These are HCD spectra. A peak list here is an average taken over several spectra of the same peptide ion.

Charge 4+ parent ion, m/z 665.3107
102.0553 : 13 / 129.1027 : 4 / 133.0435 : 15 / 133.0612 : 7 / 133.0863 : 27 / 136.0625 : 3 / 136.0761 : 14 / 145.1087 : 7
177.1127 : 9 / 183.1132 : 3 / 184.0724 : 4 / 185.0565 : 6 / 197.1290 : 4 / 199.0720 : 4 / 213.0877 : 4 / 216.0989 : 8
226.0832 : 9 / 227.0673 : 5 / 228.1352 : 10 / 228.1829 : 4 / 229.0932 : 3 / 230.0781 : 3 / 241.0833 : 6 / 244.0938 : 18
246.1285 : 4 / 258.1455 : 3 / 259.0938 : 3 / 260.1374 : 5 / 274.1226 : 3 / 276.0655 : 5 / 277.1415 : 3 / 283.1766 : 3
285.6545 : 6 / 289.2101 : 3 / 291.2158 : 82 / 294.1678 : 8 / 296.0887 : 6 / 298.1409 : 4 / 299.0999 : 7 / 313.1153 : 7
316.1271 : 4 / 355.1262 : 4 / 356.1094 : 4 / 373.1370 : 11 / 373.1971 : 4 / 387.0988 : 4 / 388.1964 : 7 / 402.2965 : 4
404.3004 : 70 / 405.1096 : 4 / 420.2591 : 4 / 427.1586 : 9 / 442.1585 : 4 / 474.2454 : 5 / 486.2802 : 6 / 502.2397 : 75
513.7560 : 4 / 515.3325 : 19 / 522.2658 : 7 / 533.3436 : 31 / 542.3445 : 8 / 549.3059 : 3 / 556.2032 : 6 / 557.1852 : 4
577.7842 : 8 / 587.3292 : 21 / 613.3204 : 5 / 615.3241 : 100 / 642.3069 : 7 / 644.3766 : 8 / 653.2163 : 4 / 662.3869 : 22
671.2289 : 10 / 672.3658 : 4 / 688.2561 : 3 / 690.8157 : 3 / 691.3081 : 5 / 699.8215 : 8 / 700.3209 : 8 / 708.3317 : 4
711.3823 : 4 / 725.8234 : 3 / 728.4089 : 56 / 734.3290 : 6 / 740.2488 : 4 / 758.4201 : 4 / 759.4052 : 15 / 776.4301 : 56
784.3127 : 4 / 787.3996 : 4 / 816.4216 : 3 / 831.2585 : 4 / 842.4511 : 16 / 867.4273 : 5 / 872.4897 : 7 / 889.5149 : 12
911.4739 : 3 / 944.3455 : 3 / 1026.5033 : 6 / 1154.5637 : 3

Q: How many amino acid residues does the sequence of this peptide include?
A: Peptide length = 19 residues.

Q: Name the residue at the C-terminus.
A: The residue is lysine (K).

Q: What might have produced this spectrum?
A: [+144.1021]-DQNILNS[+79.9663]DQEDC[+57.0215]LINEELK[+144.1021]
Estimated confidence: 99%

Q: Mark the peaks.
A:
615.32  b4
291.22  y1
502.24  b3
404.30  y2
776.43  y5
728.41  b5
533.34  y3
662.39  y4
587.33  a4
515.33  y3-H2O
244.09  DQ internal
842.45  b6
759.41  y5-NH3
133.04  C(cam) immonium
102.06  E immonium
889.51  y6
373.14  DQE internal
228.14  NI internal
216.10  DQ-CO internal
644.38  y4-H2O
145.11  cleaved tag
388.20  b2
872.49  y6-NH3
1026.50  b8-H3PO4
241.08  EE-H2O internal
474.25  a3
276.07  DC[+57.0215] internal
260.14  b1
387.10  EDC[+57.0215]-H2O internal
355.13  DQE-H2O internal
758.42  y5-H2O
405.11  EDC[+57.0215] internal
246.13  C[+57.0215]L-CO internal
711.38  b5-NH3
911.47  b7-H3PO4
1154.56  b9-H3PO4
274.12  C[+57.0215]L internal
259.09  EE internal

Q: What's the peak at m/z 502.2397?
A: At m/z 502.2397: b3, corresponding to the first 3 residues (DQN), charge 1+.

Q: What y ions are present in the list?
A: y1, y2, y3, y4, y5 and y6.